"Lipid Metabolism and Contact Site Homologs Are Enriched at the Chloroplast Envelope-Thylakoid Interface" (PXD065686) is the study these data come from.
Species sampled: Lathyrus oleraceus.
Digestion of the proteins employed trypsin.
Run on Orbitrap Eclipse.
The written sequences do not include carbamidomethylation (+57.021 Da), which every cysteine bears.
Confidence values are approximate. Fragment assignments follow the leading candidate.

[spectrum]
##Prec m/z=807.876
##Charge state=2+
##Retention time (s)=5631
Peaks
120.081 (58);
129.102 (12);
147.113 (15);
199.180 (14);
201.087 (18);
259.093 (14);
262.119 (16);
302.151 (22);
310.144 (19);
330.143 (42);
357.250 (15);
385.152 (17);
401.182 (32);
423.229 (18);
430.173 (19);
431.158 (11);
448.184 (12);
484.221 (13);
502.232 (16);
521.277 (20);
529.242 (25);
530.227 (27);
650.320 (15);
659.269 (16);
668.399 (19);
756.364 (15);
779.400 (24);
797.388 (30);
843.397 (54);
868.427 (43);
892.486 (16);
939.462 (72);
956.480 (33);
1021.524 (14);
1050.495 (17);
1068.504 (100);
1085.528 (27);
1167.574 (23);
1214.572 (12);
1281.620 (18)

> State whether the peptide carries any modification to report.
No, none.

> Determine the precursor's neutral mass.
M = (m/z − 1.00728) × 2 = 1613.737 Da.

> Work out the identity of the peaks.
y1 +K	147.113
y4 +CIT	521.277
y5 +E	650.320
y6 +F	797.388
y7 +A	868.427
y8 +A	939.462
y9 +E	1068.504
y10 +V	1167.574
y11 +N	1281.620
b4	448.184
y1-H2O	129.102
y9-H2O	1050.495
b4-H2O	430.173
b4-NH3	431.158
b5-H2O	529.242
b5-NH3	530.227
b6-NH3	659.269
int EA	201.087
int FN	262.119
immonium F	120.081

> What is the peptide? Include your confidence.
{"EGFNVEAAFECITK": "99%"}

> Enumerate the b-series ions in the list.
b4.

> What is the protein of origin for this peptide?
Ras-related protein Rab7 (KIW84_058214, A0A9D4X5A9, Pisum sativum), residues 240 to 253.